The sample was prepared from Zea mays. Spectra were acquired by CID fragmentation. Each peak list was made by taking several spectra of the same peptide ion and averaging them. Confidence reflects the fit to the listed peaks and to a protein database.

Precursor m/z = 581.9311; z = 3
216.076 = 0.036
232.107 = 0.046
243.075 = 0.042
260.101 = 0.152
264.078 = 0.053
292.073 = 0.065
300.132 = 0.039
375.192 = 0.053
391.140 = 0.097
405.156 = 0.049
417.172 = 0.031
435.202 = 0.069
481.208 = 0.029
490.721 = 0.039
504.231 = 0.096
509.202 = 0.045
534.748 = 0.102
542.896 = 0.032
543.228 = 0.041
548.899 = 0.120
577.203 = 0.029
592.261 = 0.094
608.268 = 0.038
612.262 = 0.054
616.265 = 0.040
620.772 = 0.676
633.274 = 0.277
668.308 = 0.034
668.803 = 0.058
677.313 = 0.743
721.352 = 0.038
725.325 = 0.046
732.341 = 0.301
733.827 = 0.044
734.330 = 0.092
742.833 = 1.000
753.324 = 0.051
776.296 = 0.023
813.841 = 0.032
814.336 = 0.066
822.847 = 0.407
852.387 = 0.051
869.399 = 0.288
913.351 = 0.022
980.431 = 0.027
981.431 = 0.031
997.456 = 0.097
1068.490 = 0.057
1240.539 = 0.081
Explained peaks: 375.192 (y3 +AER), 633.274 (y5 +EE), 732.341 (y6 +V), 869.399 (y7 +H), 435.202 (y7++), 997.456 (y8 +Q), 1068.490 (y9 +A), 534.748 (y9++), 592.261 (y10++ +D), 677.313 (y12++ +LG), 742.833 (y13++ +M), 822.847 (y14++ +C[Carbamidomethyl]), 548.899 (y14+++), 260.101 (b2 +VC[Carbamidomethyl]), 391.140 (b3 +M), 620.772 (b11++), 980.431 (y8-NH3), 490.721 (y8-NH3++), 668.308 (y12-H2O++), 668.803 (y12-NH3++), 733.827 (y13-H2O++), 813.841 (y14-H2O++), 814.336 (y14-NH3++), 543.228 (b5-H2O), 232.107 (a2), 264.078 (internal-C[Carbamidomethyl]M-CO), 292.073 (internal-C[Carbamidomethyl]M), 405.156 (internal-C[Carbamidomethyl]ML), 417.172 (internal-MLGD), 981.431 (y8-NH3 iso1)
Interpretation: VC[Carbamidomethyl]MLGDAQHVEEAER
How sure: confident, 99%
PTMs: carbamidomethylation on C2 | Theoretical neutral mass: 1742.7716 Da | Order not fixed by the main ion series: L4-G5, A13-R15